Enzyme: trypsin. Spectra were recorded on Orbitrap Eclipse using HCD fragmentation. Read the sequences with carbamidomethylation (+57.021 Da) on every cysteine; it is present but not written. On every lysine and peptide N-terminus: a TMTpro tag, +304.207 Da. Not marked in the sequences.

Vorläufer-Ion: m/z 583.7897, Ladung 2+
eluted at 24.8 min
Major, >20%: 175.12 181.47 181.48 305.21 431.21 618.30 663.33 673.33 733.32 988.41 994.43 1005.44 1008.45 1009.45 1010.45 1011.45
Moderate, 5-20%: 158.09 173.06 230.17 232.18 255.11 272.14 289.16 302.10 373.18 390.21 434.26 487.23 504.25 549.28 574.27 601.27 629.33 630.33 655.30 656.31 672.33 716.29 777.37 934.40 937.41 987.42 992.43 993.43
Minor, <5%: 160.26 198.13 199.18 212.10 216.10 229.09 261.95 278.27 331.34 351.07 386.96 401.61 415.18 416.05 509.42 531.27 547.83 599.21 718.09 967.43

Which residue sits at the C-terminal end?
Arginine (R).

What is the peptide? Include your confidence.
* EDNNTNR [99%]

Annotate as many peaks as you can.
158.09 [y1-NH3]; 175.12 [y1]; 272.14 [y2-NH3]; 289.16 [y2]; 305.21 [intact tag]; 373.18 [y3-NH3]; 390.21 [y3]; 434.26 [b1]; 487.23 [y4-NH3]; 504.25 [y4]; 531.27 [b2-H2O]; 549.28 [b2]; 601.27 [y5-NH3]; 618.30 [y5]; 663.33 [b3]; 716.29 [y6-NH3]; 733.32 [y6]; 777.37 [b4]